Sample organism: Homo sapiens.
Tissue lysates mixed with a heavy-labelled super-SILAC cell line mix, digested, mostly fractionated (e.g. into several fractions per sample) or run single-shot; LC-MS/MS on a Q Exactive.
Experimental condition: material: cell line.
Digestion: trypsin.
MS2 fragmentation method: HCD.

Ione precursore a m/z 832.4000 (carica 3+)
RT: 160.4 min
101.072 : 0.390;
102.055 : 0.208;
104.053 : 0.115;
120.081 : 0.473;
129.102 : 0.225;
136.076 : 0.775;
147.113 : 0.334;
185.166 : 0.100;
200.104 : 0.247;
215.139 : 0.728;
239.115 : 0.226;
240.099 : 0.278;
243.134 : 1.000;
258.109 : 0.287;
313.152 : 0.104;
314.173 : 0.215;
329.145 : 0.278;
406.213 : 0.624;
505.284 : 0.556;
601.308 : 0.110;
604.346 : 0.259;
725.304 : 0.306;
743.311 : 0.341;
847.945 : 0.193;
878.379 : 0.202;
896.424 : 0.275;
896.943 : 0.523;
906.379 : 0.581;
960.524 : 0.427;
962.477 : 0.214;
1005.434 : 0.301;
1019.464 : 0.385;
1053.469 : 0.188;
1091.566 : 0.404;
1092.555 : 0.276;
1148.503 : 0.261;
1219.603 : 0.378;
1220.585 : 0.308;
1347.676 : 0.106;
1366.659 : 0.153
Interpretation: THQMSSAYLEQQMENLVVC[+57.0215]VK
ID confidence: near certain
PTMs: carbamidomethylation on C19 | Intensity explained: 71% | Bond coverage: 12 of 20 | Taxon: Homo sapiens | Observed mass: 2494.178 Da
Peak identities:
| m/z | ion |
|---|---|
| 243.134 | internal LE |
| 136.076 | Y immonium |
| 215.139 | internal LE-CO |
| 406.213 | y3 |
| 906.379 | b8 |
| 505.284 | y4 |
| 960.524 | y8 |
| 1091.566 | y9 |
| 101.072 | Q immonium |
| 1019.464 | b9 |
| 1219.603 | y10 |
| 743.311 | b7 |
| 147.113 | y1 |
| 725.304 | b7-H2O |
| 258.109 | internal EQ |
| 240.099 | internal EQ-H2O |
| 1148.503 | b10 |
| 604.346 | y5 |
| 239.115 | b2 |
| 129.102 | y1-H2O |
| 102.055 | E immonium |
| 878.379 | a8 |
| 104.053 | M immonium |
| 601.308 | y10-H2O^2 |
| 1347.676 | y11 |